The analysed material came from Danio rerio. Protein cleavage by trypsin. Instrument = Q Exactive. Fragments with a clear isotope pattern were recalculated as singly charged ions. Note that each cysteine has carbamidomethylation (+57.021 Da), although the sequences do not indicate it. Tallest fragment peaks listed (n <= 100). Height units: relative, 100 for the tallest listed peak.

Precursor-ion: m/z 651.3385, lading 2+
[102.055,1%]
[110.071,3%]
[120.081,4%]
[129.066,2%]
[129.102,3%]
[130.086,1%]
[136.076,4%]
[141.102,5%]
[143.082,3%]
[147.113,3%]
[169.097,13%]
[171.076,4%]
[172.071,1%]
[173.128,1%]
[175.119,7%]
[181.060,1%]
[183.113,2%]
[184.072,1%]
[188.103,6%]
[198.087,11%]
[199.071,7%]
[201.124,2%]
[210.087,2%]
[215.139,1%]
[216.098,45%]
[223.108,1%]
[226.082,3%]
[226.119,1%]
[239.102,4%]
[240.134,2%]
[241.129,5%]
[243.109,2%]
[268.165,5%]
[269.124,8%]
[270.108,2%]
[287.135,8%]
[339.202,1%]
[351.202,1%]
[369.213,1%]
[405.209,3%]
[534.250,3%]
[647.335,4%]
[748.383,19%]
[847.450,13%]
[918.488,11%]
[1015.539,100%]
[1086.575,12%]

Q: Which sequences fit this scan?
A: NTAPAVTIETER
Certainty: secure

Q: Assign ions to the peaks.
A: 175.119 = y1+ | 405.209 = y3+ | 534.250 = y4+ | 647.335 = y5+ | 748.383 = y6+ | 847.450 = y7+ | 918.488 = y8+ | 1015.539 = y9+ | 1086.575 = y10+ | 216.098 = b2+ | 287.135 = b3+ | 198.087 = b2-H2O+ | 199.071 = b2-NH3+ | 269.124 = b3-H2O+ | 270.108 = b3-NH3+ | 188.103 = a2+ | 141.102 = int AP-CO | 169.097 = int AP | 173.128 = int VT-CO | 183.113 = int VT-H2O | 201.124 = int VT | 215.139 = int TI | 240.134 = int APA | 268.165 = int PAV | 339.202 = int APAV | 369.213 = int PAVT | 102.055 = Imm-E

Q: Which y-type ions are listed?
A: y1, y3, y4, y5, y6, y7, y8, y9 and y10.

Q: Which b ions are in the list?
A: b2 and b3.

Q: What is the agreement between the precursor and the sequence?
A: The expected m/z is 651.3384, making the error +0.1 ppm.

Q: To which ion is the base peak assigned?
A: mz=1015.539; ion=y9+; description=the last 9 residues (PAVTIETER), charge 1+